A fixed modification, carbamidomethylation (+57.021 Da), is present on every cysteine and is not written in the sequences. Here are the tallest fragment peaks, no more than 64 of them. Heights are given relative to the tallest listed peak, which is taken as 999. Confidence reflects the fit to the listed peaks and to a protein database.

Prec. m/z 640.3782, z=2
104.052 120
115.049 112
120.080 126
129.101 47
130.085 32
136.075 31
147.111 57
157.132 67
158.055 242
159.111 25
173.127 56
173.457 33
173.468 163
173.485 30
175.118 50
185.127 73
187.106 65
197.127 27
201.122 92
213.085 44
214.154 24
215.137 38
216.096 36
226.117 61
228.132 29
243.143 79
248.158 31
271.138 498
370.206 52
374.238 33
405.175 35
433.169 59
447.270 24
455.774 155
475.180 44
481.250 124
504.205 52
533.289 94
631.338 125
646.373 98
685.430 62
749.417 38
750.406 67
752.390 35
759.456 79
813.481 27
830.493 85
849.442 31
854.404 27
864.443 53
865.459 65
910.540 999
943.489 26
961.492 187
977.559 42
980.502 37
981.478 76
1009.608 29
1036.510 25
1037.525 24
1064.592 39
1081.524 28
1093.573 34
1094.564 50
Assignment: [Carbamyl]-NLVPQQALVVR (85%)
PTMs: carbamylation on the N-terminus | Elemental formula: C56H98N18O16 | Precursor error: +0.8 ppm | Share of listed intensity explained: 45% | Precursor neutral mass: 1278.742 Da | Order not shown by the fragments: Q6-V10
Assignments: 175.12 [y(1) +R], 685.43 [y(6)], 813.48 [y(7) +Q], 910.54 [y(8) +P], 455.77 [y(8) 2+], 1009.61 [y(9) +V], 158.06 [b(1) +[Carbamyl]-N], 271.14 [b(2) +L], 370.21 [b(3) +V], 243.14 [a(2)], 157.13 [internal AL-CO], 185.13 [internal AL], 197.13 [internal VP], 226.12 [internal PQ]

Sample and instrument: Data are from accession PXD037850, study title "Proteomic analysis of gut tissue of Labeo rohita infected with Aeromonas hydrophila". In terms of species, the sample is from Labeo rohita. The digestion used trypsin. Measured on Orbitrap Fusion (HCD).